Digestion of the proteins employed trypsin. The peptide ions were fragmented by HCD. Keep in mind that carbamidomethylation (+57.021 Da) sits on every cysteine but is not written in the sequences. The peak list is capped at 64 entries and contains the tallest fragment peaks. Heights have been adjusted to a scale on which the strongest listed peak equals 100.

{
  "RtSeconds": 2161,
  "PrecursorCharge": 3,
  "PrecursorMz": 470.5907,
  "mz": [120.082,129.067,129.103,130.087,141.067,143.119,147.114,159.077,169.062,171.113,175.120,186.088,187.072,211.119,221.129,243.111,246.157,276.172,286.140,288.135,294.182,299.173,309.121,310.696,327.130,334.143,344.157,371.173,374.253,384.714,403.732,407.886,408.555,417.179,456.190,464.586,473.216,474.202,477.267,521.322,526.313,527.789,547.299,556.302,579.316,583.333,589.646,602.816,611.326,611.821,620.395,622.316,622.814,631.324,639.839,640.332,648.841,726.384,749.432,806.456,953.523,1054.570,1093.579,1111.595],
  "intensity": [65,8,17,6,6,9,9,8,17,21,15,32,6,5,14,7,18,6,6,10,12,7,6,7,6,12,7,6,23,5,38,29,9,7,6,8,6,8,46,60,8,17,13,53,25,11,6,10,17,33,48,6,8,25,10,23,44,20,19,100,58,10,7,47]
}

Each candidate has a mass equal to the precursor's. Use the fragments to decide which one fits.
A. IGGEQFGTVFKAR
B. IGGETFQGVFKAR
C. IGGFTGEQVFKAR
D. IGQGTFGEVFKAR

Answer: D
Tally of matched b and y ions: 8 for A, 8 for B, 8 for C and 18 for D.

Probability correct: 0.99
Interpreted peaks: 120.082 Imm-F | 141.067 int(GT-H2O) | 143.119 a(2) | 159.077 int(GT) | 169.062 int(GE-H2O) | 171.113 b(2) | 175.120 y(1) | 186.088 int(GQ) | 187.072 int(GE) | 243.111 int(GQG) | 246.157 y(2) | 276.172 int(FK) | 286.140 int(GEV) | 299.173 b(3) | 310.696 y(5)²⁺ | 334.143 int(FGE) | 344.157 int(GQGT) | 374.253 y(3) | 403.732 y(7)²⁺ | 464.586 precursor-H2O³⁺ | 477.267 y(8)²⁺ | 521.322 y(4) | 527.789 y(9)²⁺ | 547.299 y(10)-H2O²⁺ | 556.302 y(10)²⁺ | 611.326 y(11)-H2O²⁺ | 611.821 y(11)-NH3²⁺ | 620.395 y(5) | 639.839 y(12)-H2O²⁺ | 640.332 y(12)-NH3²⁺ | 648.841 y(12)²⁺ | 749.432 y(6) | 806.456 y(7) | 953.523 y(8) | 1054.570 y(9) | 1093.579 y(10)-H2O | 1111.595 y(10)